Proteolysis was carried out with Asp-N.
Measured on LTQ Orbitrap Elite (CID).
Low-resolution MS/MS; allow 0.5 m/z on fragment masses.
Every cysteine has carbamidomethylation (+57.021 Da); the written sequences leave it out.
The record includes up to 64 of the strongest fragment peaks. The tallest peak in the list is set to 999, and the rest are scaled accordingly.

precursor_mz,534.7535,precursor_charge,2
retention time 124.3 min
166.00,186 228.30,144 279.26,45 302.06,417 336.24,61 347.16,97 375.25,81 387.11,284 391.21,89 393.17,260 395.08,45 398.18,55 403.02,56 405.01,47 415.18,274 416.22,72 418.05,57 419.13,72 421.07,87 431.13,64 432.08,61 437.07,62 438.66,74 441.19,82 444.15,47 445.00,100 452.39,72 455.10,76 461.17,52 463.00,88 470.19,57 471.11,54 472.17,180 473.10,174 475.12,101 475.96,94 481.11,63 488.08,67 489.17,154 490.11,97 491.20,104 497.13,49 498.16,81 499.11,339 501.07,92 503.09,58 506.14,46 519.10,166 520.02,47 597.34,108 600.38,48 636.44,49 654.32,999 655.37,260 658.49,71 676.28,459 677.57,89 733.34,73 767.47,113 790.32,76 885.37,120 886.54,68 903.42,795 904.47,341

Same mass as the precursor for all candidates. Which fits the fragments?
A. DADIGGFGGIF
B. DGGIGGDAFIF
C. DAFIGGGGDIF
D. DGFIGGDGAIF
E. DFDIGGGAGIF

Answer: A

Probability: 99%
Interpreted peaks: 166.00 is y1; 279.26 is y2; 302.06 is b3; 336.24 is y3; 375.25 is y4-H2O; 387.11 is a4; 393.17 is y4; 398.18 is b4-NH3; 415.18 is b4; 416.22 is b4 M+1; 444.15 is a5; 472.17 is b5; 597.34 is y6; 654.32 is y7; 655.37 is y7 M+1; 676.28 is b7; 733.34 is b8; 767.47 is y8; 790.32 is b9; 885.37 is b10-H2O; 886.54 is b10-H2O M+1; 903.42 is b10; 904.47 is b10 M+1